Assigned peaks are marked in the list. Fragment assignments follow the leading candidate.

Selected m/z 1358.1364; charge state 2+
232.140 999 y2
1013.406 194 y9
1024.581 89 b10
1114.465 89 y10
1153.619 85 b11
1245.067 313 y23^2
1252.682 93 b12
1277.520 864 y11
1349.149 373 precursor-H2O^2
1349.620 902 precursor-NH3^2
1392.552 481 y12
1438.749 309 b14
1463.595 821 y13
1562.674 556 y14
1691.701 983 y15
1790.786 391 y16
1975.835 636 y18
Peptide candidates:
  LLKDNGVNAVEVADYTGFAEMMDGR (prob. 0.90)
Modified residues: none; Elemental formula: C116H183N31O40S2; Monoisotopic mass: 2714.2680 Da; Precursor mass error: -3.6 ppm; Matched intensity: 100%; Bond coverage: 11 of 24; From protein: Bifunctional purine biosynthesis protein PurH (purH, Q88DK3); Measured neutral mass: 2714.258 Da; Order taken from the database: K3-V7, N8-A9, G17-D23, G24-R25

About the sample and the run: The specimen is from Pseudomonas putida KT2440. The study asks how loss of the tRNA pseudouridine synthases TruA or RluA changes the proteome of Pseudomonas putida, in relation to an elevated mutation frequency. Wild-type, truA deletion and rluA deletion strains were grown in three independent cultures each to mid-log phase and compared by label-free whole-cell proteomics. Experimental condition: strain: PaW85 (KT2440 isogenic); material: whole cells; genotype: rluA deletion; medium: M9 glucose + casamino acids; time: mid-log phase. Enzyme used for proteolysis: trypsin. Instrument for these spectra: LTQ Orbitrap XL.